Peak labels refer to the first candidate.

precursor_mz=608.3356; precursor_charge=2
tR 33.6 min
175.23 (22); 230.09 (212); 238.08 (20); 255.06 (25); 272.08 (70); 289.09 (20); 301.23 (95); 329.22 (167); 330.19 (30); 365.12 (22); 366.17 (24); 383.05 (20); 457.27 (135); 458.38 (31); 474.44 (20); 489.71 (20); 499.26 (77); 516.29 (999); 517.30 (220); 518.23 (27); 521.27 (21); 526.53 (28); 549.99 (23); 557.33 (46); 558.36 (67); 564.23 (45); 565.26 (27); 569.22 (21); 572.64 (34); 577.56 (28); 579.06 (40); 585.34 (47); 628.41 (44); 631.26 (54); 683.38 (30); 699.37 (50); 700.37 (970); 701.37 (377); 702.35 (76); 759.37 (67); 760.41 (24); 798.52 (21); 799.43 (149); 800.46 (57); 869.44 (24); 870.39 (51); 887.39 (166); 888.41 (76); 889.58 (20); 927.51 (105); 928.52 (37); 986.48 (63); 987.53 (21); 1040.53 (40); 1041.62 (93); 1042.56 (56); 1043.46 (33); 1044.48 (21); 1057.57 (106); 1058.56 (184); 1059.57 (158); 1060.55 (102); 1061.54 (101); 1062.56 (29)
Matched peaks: y1 +R = 175.23 | y2 +N = 289.09 | y4 +VQ = 516.29 | y5 +D = 631.26 | y6 +Q = 759.37 | y7 +Q = 887.39 | b1 +[+229.1629]-V = 329.22 | b2 +Q = 457.27 | b3 +Q = 585.34 | b4 +D = 700.37 | b5 +V = 799.43 | b6 +Q = 927.51 | b7 +N = 1041.62 | y2-NH3 = 272.08 | y4-NH3 = 499.26 | y7-H2O = 869.44 | y7-NH3 = 870.39 | b4-NH3 = 683.38 | a1 = 301.23 | a3 = 557.33 | b2 isotope = 458.38 | y4 isotope = 517.30 | b4 isotope = 701.37 | y6 isotope = 760.41 | b5 isotope = 800.46 | y7 isotope = 888.41 | b6 isotope = 928.52 | b7 isotope = 1042.56
Best match: [+229.1629]-VQQDVQNR 99%
PTMs: a TMT 6/10/11-plex tag on the N-terminus | Formula: C47[13C]4H87N16[15N]O17 | Matched intensity: 70% | Cleavages seen: 7 of 7 | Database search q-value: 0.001 | Protein's organism: Pelagomonas calceolata | Order not fixed by the main ion series: none

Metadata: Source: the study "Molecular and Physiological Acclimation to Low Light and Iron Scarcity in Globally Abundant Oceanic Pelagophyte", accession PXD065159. The sample originates from Pelagomonas calceolata. Recorded for this sample: strain: CCMP1756; material: cells; medium: Aquil synthetic seawater; mixed conditions: iron replete, deplete and resupply at high and low light, day and night, plus pooled reference; fraction: 10. Protease for the digest: trypsin. Spectra were acquired by CID fragmentation; the instrument was LTQ Orbitrap Velos. Fragment tolerance: 0.5 m/z.